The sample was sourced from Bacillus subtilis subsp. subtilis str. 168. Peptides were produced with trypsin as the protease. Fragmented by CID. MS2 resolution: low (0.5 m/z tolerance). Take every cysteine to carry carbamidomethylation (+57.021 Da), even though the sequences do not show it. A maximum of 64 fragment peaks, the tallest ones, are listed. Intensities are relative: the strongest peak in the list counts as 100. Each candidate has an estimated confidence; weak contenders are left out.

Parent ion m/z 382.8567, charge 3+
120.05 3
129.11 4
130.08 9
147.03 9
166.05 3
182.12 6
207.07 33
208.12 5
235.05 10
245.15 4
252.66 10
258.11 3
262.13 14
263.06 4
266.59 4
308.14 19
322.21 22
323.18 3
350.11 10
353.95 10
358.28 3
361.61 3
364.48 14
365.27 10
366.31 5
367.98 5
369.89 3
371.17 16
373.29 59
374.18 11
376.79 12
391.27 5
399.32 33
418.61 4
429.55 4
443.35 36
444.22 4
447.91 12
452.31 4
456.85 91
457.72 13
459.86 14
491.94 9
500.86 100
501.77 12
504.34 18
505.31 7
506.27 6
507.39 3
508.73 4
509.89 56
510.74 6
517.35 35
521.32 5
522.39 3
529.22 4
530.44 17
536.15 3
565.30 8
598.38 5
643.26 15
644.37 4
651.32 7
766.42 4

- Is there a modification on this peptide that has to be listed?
  No.

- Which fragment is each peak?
  147.03 = y1; 262.13 = y2; 504.34 = y4; 252.66 = y4^2; 399.32 = y6^2; 456.85 = y7^2; 530.44 = y8^2; 353.95 = y8^3; 235.05 = b2; 350.11 = b3; 643.26 = b5; 443.35 = b7^2; 500.86 = b8^2; 129.11 = y1-H2O; 130.08 = y1-NH3; 447.91 = y7-H2O^2; 491.94 = b8-H2O^2; 207.07 = a2; 322.21 = b5^2 or a3; 376.79 = precursor-H2O^3; 120.05 = immonium F; 505.31 = y4 M+1; 644.37 = b5 M+1

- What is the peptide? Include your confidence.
  1. SFDRHLEDK (0.99)

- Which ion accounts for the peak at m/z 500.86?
  The ion observed at m/z 500.86 is b8^2. It represents the first 8 residues (SFDRHLED), charge 2+.

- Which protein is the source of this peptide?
  D-3-phosphoglycerate dehydrogenase (serA, P35136), residues 497 to 505.